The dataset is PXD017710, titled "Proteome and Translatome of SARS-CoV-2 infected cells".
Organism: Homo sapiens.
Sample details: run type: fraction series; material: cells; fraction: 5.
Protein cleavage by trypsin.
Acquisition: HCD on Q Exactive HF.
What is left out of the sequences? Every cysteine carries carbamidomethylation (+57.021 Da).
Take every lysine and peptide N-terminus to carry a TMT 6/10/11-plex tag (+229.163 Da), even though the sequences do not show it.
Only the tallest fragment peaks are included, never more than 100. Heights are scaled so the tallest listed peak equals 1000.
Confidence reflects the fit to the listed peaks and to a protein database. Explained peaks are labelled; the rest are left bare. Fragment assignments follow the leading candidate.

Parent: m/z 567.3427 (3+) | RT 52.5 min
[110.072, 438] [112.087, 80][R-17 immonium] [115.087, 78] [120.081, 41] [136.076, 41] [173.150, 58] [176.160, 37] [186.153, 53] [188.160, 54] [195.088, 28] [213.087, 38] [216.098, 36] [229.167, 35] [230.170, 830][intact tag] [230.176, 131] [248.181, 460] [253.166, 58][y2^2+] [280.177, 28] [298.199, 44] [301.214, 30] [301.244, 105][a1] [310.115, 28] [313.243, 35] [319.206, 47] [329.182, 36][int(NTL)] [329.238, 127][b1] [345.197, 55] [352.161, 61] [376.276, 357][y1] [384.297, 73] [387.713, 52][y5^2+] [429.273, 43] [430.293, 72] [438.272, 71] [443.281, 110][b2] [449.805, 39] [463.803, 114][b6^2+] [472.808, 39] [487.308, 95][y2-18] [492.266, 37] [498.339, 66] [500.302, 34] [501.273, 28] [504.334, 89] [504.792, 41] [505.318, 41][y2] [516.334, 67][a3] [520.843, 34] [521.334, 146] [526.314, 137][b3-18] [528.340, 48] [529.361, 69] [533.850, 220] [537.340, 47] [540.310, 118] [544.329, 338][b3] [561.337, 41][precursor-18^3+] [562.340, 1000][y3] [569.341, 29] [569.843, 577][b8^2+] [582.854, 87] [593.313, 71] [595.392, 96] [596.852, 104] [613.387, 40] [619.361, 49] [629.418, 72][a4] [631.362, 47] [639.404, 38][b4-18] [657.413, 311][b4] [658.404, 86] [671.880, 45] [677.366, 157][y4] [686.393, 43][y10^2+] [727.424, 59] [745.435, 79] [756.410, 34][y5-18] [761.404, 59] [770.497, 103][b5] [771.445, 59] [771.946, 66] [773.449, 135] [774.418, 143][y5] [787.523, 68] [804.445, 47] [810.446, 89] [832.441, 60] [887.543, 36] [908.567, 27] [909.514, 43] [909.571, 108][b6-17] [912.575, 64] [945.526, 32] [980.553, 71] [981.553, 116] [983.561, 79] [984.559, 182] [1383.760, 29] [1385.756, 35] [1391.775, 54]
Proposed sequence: VNTLIRPDGEK 99%
PTMs: only the fixed ones; Elemental formula: C69[13C]8H132N18[15N]2O22; Calculated mass: 1699.0034 Da; Intensity explained: 49%; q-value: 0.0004; Protein match: Large ribosomal subunit protein uL23 (RPL23A, P62750); Taxon: Homo sapiens; Precursor neutral mass: 1699.006 Da; Order taken from the database: none